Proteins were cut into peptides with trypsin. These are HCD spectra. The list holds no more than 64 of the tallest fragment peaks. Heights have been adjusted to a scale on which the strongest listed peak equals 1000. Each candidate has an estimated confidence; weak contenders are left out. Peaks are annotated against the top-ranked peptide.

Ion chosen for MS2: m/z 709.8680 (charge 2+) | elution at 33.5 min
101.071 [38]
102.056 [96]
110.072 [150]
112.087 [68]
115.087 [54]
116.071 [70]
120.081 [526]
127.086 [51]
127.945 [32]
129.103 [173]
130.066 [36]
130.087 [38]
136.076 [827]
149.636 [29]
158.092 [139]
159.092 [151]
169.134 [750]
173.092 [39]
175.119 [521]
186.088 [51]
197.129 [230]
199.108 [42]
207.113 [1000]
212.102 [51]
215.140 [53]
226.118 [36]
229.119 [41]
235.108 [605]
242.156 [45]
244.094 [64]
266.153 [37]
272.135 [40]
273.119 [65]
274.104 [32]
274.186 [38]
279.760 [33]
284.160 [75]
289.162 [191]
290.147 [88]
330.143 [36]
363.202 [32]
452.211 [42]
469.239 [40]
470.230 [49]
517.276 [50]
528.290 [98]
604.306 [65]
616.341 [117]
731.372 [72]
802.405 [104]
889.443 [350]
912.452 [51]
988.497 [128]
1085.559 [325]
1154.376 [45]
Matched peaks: 175.119 = y1 +R; 289.162 = y2 +N; 517.276 = y4 +VE; 616.341 = y5 +V; 731.372 = y6 +N[Deamidated]; 802.405 = y7 +A; 889.443 = y8 +S; 988.497 = y9 +V; 1085.559 = y10 +P; 235.108 = b2 +AY; 158.092 = y1-17; 272.135 = y2-17; 207.113 = a2; 169.134 = internal VP-28; 197.129 = internal VP; 229.119 = internal VE; 244.094 = internal EN; 266.153 = internal PVS-18; 274.104 = internal SAN[Deamidated]; 284.160 = internal PVS; 102.056 = imm E; 112.087 = imm R-17; 136.076 = imm Y
Peptide candidates:
- AYVPVSAN[Deamidated]VVENR: 99%
Mods: deamidation on N8 | Mass error: +0.9 ppm | Explained intensity: 71% | Cleavages seen: 10 of 12 | Neutral mass: 1417.721 Da | Order not fixed by the main ion series: A1-Y2, V10-E11